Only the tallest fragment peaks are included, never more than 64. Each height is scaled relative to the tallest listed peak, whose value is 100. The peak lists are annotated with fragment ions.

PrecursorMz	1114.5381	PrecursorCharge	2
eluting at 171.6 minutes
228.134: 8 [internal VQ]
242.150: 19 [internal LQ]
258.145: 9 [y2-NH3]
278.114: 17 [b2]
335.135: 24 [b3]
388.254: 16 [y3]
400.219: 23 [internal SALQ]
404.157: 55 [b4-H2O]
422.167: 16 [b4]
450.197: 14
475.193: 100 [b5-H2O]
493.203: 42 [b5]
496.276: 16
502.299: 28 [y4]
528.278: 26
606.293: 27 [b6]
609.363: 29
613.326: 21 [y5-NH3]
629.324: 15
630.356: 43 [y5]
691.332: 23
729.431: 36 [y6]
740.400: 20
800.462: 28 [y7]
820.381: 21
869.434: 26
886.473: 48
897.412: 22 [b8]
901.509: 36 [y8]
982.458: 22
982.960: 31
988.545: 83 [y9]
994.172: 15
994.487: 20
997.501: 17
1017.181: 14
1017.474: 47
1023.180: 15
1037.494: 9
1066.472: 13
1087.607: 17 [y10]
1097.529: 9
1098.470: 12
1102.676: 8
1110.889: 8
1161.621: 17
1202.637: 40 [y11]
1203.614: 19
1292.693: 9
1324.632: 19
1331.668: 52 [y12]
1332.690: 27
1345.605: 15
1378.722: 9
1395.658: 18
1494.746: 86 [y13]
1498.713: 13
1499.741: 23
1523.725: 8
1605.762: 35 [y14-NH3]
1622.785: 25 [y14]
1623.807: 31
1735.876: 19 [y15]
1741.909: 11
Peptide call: [+43.0058]-YAGSALQYEDVSTAVQNLQK (99%)
Molecular formula: C96H150N26O35 | Theoretical neutral mass: 2227.0757 Da | From protein: Vacuolar protein sorting-associated protein VTA1 homolog (VTA1, Q9NP79) | Location: 278-297 | Measured neutral mass: 2227.062 Da | Order not shown by the fragments: Y1-A2, L18-K20

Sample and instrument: Sample: Homo sapiens. Sample conditions: material: cell lysate tryptic digest; method: 1D RP UHPLC-MS/MS, 240 min gradient. Protease for the digest: trypsin. Fragmented using HCD.